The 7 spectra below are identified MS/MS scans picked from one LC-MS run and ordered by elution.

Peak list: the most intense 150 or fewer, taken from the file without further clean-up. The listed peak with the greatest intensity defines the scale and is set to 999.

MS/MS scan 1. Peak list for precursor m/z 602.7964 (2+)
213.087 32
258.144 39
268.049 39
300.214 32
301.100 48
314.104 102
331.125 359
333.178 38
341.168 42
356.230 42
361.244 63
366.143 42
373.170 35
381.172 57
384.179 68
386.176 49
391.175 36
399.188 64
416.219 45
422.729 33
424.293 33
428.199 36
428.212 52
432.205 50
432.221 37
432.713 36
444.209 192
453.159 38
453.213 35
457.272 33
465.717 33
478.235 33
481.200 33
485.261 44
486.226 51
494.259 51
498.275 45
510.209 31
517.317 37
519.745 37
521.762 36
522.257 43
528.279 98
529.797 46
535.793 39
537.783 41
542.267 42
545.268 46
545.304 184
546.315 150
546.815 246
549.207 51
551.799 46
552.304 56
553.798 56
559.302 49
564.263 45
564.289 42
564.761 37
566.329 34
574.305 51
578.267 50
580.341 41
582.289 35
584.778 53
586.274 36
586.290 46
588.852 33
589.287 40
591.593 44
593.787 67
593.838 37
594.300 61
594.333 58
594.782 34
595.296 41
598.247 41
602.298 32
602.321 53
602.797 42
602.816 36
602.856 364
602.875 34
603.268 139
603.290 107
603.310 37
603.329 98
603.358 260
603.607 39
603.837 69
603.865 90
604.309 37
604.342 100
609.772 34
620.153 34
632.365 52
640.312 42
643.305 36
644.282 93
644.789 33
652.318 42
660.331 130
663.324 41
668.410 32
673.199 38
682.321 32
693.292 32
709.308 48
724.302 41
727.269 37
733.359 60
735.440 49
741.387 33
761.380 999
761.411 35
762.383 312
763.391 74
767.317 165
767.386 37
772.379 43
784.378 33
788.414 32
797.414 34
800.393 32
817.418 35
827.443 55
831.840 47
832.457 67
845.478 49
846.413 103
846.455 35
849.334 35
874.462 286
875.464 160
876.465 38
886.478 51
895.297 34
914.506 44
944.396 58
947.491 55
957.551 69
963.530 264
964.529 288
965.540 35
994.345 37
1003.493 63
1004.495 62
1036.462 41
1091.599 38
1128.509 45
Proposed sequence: SNEITDLEQR
Assignment confidence: 99%
Competing matches: -
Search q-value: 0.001; Measured neutral mass: 1203.578 Da
Ions assigned: 331.125: b3, 432.221: y3, 444.209: b4, 528.279: y4-17, 545.304: y4, 593.787: prec-18^2+, 602.797: prec^2+, 643.305: y5-17, 660.331: y5, 761.380: y6, 762.383: y6 iso1, 763.391: y6 iso2, 874.462: y7, 875.464: y7 iso1, 876.465: y7 iso2

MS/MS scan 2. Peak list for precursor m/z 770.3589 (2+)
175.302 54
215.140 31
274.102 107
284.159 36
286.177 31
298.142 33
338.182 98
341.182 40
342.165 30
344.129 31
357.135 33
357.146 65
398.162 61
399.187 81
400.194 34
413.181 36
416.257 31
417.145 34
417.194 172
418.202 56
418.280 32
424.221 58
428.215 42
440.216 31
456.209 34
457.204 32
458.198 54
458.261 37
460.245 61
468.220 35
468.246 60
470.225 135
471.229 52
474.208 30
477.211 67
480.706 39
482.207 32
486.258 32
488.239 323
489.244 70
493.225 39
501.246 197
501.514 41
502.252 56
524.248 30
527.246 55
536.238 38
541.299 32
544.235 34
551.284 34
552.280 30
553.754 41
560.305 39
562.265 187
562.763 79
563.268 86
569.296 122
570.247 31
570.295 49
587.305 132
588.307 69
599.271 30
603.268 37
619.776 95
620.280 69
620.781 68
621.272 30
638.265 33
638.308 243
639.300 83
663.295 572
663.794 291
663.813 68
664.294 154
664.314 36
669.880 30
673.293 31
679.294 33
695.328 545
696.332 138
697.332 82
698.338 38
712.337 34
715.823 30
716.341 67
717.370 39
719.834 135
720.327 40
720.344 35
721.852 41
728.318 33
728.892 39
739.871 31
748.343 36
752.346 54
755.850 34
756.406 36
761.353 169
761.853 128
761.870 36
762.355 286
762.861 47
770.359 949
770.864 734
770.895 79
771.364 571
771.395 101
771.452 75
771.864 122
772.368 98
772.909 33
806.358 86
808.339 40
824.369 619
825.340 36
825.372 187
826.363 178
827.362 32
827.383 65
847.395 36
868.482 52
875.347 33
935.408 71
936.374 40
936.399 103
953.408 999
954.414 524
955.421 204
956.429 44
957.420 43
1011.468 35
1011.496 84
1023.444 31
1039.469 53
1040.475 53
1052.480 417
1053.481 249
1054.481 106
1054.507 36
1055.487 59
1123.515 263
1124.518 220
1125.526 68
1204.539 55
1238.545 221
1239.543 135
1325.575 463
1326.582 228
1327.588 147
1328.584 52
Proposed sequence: TLSDAVEEGHYYR
Assignment confidence: 99%
Competing matches: -
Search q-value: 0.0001; Measured neutral mass: 1538.703 Da
Ions assigned: 215.140: b2, 274.102: SDA internal, 284.159: b3-18, 338.182: y2, 399.187: b4-18, 417.194: b4, 470.225: b5-18, 471.229: b5-18 iso1, 477.211: y7^2+, 488.239: b5, 489.244: b5 iso1, 501.246: y3, 502.252: y3 iso1, 553.754: y9-17^2+, 562.265: y9^2+, 562.763: y9^2+ iso1, 563.268: y9^2+ iso2, 569.296: b6-18, 570.295: b6-18 iso1, 587.305: b6, 588.307: b6 iso1, 619.776: y10^2+, 620.280: y10^2+ iso1, 620.781: y10^2+ iso2, 621.272: y4-17, 638.308: y4, 663.295: y11^2+, 663.794: y11^2+ iso1, 664.294: y11^2+ iso2, 695.328: y5, 696.332: y5 iso1, 697.332: y5 iso2, 698.338: y5 iso3, 716.341: b7, 719.834: y12^2+, 761.353: prec-18^2+, 761.853: prec-18^2+ iso1, 770.359: prec^2+, 770.864: prec^2+ iso1, 771.364: prec^2+ iso2, 771.864: prec^2+ iso3, 806.358: y6-18, 824.369: y6, 825.372: y6 iso1, 827.383: b8-18, 935.408: y7-18, 936.374: y7-17, 953.408: y7, 954.414: y7 iso1, 955.421: y7 iso2, 956.429: y7 iso3, 1011.468: a10, 1039.469: b10, 1040.475: b10 iso1, 1052.480: y8, 1053.481: y8 iso1, 1054.481: y8 iso2, 1055.487: y8 iso3, 1123.515: y9, 1124.518: y9 iso1, 1125.526: y9 iso2, 1238.545: y10, 1239.543: y10 iso1, 1325.575: y11, 1326.582: y11 iso1, 1327.588: y11 iso2, 1328.584: y11 iso3

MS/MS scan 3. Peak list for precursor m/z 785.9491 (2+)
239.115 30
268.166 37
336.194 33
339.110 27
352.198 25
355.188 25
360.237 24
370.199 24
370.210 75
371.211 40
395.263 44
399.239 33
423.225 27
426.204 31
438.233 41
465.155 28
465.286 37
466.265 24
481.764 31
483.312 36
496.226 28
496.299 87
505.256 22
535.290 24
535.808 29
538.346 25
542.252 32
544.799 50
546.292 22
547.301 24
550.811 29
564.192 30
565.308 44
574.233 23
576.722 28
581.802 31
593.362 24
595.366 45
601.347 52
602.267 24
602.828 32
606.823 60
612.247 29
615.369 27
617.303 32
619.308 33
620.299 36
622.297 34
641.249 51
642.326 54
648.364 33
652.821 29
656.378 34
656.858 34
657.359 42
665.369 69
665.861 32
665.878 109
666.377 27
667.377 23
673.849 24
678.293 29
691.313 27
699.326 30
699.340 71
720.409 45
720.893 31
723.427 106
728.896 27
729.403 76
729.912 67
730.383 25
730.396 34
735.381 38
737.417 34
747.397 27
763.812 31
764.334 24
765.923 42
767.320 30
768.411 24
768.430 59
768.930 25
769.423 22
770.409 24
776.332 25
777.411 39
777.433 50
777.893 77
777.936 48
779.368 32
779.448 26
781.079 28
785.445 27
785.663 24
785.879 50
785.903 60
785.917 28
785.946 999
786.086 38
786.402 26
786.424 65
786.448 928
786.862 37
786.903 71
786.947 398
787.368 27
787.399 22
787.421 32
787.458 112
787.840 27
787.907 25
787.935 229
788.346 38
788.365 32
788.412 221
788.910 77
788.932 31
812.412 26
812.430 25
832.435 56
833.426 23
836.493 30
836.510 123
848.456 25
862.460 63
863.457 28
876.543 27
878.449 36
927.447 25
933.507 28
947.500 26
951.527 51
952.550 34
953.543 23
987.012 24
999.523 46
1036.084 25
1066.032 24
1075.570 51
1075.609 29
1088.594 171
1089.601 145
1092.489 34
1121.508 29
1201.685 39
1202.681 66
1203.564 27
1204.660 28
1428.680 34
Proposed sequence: IQQIHDLQVHLAR
Assignment confidence: 99%
Competing matches: -
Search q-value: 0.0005; Measured neutral mass: 1569.884 Da
Ions assigned: 352.198: b3-18, 370.210: b3, 371.211: b3 iso1, 465.286: b4-18, 466.265: b4-17, 496.299: y4, 544.799: y9^2+, 595.366: y5, 601.347: y10^2+, 606.823: b10^2+, 656.378: y11-18^2+, 656.858: y11-17^2+, 657.359: y11-17^2+ iso1, 665.369: y11^2+, 720.409: y12-18^2+, 720.893: y12-17^2+, 723.427: y6, 729.403: y12^2+, 735.381: b6, 777.433: prec-17^2+, 777.936: prec-17^2+ iso1, 785.946: prec^2+, 836.510: y7, 848.456: b7, 933.507: y8-18, 951.527: y8, 1075.609: b9, 1088.594: y9, 1089.601: y9 iso1, 1201.685: y10

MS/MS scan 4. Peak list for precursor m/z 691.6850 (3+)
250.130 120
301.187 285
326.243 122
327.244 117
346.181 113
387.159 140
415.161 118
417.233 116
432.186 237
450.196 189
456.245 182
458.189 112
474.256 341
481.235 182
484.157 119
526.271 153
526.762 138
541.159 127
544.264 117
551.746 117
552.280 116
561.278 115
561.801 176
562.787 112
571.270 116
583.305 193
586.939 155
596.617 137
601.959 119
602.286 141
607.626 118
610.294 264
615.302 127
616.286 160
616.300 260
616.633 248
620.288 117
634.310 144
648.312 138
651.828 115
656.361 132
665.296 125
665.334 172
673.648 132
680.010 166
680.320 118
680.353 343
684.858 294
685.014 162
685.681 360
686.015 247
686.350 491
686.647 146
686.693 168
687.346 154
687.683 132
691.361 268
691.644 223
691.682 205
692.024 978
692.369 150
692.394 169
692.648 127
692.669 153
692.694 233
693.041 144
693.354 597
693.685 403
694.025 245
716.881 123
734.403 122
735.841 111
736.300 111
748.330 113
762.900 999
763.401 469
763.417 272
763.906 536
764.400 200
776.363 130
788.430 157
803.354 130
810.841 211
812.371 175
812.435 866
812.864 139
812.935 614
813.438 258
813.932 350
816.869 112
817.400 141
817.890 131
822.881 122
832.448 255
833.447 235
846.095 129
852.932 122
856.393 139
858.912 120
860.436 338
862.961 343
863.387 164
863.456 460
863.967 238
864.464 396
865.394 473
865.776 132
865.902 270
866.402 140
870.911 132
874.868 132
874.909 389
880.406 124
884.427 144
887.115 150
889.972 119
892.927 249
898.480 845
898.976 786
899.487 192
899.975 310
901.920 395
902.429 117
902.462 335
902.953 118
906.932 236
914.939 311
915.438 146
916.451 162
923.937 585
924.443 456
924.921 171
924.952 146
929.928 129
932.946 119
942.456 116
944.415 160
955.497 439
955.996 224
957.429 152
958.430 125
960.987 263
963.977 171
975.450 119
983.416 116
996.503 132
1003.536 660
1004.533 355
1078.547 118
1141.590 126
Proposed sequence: YNATVGVEVHPLQFQTNR
Assignment confidence: 99%
Competing matches: -
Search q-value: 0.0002; Measured neutral mass: 2072.033 Da
Ions assigned: 432.186: b4-18, 450.196: b4, 526.762: b10-18^2+, 561.801: y9-18^2+, 648.312: y5-17, 665.334: y5, 684.858: y11^2+, 685.681: prec-18^3+, 686.015: prec-18^3+ iso1, 686.350: prec-18^3+ iso2, 762.900: y13^2+, 763.401: y13^2+ iso1, 763.906: y13^2+ iso2, 776.363: y6-17, 812.435: y14^2+, 812.935: y14^2+ iso1, 813.438: y14^2+ iso2, 813.932: y14^2+ iso3, 862.961: y15^2+, 863.456: y15^2+ iso1, 889.972: y16-17^2+, 898.480: y16^2+, 898.976: y16^2+ iso1, 916.451: b9-17, 955.497: y17^2+, 955.996: y17^2+ iso1, 1003.536: y8, 1004.533: y8 iso1

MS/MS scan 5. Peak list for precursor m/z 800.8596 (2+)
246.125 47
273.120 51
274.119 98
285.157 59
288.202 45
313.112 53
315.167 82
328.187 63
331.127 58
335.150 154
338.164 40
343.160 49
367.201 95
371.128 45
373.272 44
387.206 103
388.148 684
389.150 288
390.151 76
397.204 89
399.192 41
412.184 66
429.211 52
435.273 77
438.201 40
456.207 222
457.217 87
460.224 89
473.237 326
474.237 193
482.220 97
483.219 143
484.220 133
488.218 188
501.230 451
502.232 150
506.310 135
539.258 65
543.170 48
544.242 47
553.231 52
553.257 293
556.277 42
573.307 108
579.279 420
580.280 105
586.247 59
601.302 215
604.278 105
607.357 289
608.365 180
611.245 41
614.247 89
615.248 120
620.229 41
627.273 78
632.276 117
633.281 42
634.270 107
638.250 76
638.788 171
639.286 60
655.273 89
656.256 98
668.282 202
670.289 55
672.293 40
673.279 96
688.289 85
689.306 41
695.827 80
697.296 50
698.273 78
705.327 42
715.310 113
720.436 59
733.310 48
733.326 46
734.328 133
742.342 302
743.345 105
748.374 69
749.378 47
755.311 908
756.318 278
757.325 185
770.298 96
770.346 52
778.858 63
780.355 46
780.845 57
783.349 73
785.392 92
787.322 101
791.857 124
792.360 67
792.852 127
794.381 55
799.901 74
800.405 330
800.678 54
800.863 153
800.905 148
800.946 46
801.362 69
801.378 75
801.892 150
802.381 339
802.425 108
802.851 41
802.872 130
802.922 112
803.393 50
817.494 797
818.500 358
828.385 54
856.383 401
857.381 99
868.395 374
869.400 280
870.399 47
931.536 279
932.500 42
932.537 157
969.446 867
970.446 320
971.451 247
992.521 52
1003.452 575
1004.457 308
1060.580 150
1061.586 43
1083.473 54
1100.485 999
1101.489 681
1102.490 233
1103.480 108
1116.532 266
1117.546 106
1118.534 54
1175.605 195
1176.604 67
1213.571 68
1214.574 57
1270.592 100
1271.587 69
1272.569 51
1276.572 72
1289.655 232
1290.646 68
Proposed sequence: DTNGIMTLSDAFC[+57.0215]R
Assignment confidence: 99%
Competing matches: -
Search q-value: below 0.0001; Measured neutral mass: 1599.705 Da
Ions assigned: 273.120: TNG internal, 285.157: NGI internal, 313.112: b3-18, 331.127: b3, 335.150: y2, 388.148: b4, 389.150: b4 iso1, 390.151: b4 iso2, 473.237: a5, 474.237: a5 iso1, 482.220: y3, 483.219: b5-18, 501.230: b5, 502.232: b5 iso1, 553.257: y4, 604.278: a6, 615.248: b6-17, 632.276: b6, 633.281: b6 iso1, 668.282: y5, 705.327: a7, 715.310: b7-18, 733.326: b7, 734.328: y13-18^2+, 755.311: y6, 756.318: y6 iso1, 757.325: y6 iso2, 791.857: prec-18^2+, 792.360: prec-18^2+ iso1, 800.863: prec^2+, 801.362: prec^2+ iso1, 828.385: b8-18, 868.395: y7, 869.400: y7 iso1, 870.399: y7 iso2, 969.446: y8, 970.446: y8 iso1, 971.451: y8 iso2, 1083.473: y9-17, 1100.485: y9, 1101.489: y9 iso1, 1102.490: y9 iso2, 1213.571: y10, 1214.574: y10 iso1, 1270.592: y11, 1271.587: y11 iso1

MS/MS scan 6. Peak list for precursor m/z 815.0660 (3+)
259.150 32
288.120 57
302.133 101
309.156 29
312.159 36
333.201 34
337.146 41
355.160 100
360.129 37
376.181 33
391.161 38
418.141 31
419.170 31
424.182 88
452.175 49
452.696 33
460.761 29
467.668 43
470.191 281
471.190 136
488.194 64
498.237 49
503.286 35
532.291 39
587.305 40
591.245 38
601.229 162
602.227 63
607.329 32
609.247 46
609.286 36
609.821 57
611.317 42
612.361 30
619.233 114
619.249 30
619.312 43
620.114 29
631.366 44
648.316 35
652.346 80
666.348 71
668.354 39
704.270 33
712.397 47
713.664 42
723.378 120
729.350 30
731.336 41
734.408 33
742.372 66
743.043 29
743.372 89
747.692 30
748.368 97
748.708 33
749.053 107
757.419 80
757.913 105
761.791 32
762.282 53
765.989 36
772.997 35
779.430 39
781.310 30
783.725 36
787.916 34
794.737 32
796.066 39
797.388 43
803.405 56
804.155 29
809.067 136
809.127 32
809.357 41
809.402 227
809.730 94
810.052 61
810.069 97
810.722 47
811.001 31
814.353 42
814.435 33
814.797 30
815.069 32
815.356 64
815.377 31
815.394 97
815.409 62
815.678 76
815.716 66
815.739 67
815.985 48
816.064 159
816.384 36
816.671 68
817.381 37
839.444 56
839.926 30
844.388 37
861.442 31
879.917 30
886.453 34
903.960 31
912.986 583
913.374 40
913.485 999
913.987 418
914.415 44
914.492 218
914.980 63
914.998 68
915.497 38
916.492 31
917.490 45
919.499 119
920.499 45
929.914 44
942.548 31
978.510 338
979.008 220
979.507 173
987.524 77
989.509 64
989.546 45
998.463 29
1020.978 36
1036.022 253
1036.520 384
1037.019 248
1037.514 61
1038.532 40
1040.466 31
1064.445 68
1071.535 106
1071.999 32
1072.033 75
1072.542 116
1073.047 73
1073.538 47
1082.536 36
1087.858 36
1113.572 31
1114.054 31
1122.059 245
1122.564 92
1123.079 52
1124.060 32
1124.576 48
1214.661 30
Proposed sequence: EATADMPDVWLNIAHIYVEQK
Assignment confidence: 99%
Competing matches: -
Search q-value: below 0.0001; Measured neutral mass: 2442.176 Da
Ions assigned: 288.120: TAD internal, 302.133: b3, 355.160: b4-18, 470.191: b5-18, 488.194: b5, 498.237: PDVW internal, 503.286: y4, 591.245: a6, 601.229: b6-18, 602.227: b6-18 iso1, 611.317: PDVWL internal, 619.233: b6, 666.348: y5, 757.419: y12^2+, 779.430: y6, 809.067: prec-18^3+, 809.402: prec-17^3+, 809.730: prec-17^3+ iso1, 810.069: prec-17^3+ iso2, 815.069: prec^3+, 912.986: y15^2+, 913.485: y15^2+ iso1, 913.987: y15^2+ iso2, 914.492: y15^2+ iso3, 978.510: y16^2+, 979.008: y16^2+ iso1, 979.507: y16^2+ iso2, 987.524: y8, 1036.022: y17^2+, 1036.520: y17^2+ iso1, 1037.019: y17^2+ iso2, 1037.514: y17^2+ iso3, 1071.535: y18^2+, 1072.033: y18^2+ iso1, 1072.542: y18^2+ iso2, 1073.047: y18^2+ iso3, 1122.059: y19^2+, 1122.564: y19^2+ iso1, 1214.661: y10

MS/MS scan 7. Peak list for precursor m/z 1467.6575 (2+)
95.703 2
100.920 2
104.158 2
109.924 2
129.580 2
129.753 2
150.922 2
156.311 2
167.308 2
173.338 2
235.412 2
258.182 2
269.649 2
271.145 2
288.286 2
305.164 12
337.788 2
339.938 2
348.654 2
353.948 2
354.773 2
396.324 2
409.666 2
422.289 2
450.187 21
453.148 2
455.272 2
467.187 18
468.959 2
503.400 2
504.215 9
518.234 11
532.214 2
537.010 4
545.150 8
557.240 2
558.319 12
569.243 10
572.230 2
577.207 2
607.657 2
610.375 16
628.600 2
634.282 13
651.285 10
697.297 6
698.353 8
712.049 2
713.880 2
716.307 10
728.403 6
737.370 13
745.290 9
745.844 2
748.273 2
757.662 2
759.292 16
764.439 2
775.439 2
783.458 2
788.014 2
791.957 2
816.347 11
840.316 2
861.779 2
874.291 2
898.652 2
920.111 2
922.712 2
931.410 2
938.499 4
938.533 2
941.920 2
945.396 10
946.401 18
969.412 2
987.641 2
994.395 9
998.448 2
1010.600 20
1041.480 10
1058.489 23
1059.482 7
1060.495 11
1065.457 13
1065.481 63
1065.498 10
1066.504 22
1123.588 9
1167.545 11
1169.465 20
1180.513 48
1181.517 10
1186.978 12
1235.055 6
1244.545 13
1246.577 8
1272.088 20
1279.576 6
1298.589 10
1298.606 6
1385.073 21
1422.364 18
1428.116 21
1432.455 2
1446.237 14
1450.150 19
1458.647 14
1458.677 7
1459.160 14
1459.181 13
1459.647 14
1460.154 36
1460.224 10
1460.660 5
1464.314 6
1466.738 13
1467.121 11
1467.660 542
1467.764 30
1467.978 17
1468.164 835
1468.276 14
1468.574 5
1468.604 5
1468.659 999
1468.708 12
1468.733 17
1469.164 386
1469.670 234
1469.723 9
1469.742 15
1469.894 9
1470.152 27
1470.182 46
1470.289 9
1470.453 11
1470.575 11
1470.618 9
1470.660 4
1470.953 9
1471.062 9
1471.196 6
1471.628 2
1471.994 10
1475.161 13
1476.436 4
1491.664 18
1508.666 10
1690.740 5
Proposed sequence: EHEATFTEIWYTFVDPYATDVDER
Assignment confidence: 85%
Competing matches: HEEATFTEIWYTFVDPYATDVDER [5%]
Two adjacent residues could be the other way round.
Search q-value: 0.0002; Measured neutral mass: 2933.300 Da
Ions assigned, taking the likeliest candidate: 467.187: b4, 697.297: b6-18, 716.307: y6-18, 745.844: b12-18^2+, 816.347: b7, 945.396: b8, 1058.489: b9, 1065.481: y9, 1180.513: y10, 1181.517: y10 iso1, 1244.545: b10, 1279.576: y11, 1458.647: prec-18^2+, 1459.160: prec-18^2+ iso1, 1467.660: prec^2+, 1468.164: prec^2+ iso1, 1508.666: b12, 1690.740: y14

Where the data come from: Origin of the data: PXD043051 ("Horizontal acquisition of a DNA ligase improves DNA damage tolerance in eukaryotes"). Material from Adineta vaga was analysed. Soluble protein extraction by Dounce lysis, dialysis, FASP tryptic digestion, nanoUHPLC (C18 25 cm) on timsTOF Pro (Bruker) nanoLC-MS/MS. Experimental condition: material: whole animal soluble protein extract. The peptides come from proteins digested with trypsin. Instrument: timsTOF Pro.